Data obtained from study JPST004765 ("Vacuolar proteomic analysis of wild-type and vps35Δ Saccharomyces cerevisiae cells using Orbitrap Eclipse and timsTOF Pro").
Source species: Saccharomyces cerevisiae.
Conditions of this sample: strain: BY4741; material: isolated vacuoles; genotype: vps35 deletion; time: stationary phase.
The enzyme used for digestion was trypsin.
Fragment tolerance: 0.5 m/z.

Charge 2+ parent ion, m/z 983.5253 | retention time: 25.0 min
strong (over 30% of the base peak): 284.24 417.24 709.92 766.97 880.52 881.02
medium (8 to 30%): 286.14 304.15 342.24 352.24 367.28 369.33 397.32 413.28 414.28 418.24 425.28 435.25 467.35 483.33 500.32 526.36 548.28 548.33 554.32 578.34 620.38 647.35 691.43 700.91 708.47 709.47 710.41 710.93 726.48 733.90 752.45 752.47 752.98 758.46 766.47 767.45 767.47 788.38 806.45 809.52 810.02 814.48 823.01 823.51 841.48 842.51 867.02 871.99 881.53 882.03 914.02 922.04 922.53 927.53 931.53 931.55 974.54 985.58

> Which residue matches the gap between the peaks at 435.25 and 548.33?
It works out to 113.08, which fits leucine or isoleucine (L/I) (residue mass 113.08).

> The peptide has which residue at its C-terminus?
Serine [S].

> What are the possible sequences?
LGLLESLDLAHQQILDTS, very strong, 99%

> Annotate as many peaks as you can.
b3	284.24
y3-18	304.15
a4	369.33
b4	397.32
y4-18	417.24
y4-18 13C	418.24
y4	435.25
b5	526.36
y5	548.33
b7-18	708.47
b13^2	709.92
b7	726.48
b8-18	823.51
b8	841.48
b16^2	880.52
precursor-18^2	974.54